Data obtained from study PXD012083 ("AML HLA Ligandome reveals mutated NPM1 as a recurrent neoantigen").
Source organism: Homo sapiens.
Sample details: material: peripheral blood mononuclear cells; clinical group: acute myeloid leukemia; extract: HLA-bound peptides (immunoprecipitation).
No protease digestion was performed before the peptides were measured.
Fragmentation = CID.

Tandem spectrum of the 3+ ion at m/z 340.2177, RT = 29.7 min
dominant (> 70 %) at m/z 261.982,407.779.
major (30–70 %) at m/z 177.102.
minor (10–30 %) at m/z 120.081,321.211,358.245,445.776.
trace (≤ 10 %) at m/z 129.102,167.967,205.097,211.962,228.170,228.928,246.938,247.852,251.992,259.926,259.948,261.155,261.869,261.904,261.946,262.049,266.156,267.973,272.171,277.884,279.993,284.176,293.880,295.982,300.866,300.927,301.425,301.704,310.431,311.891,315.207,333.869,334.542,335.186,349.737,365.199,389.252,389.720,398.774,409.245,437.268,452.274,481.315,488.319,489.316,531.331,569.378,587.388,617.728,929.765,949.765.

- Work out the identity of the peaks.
  120.081  imm(F)
129.102  y1-H2O
177.102  a2
205.097  b2
228.170  internal VK
261.155  y2
321.211  y8+++
334.542  p-NH3+++
358.245  y6++
389.252  y3
407.779  y7++
481.315  y8++
488.319  y4
531.331  b5
587.388  y5

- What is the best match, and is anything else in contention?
  GFVKVVKNK
Estimated confidence: 0.99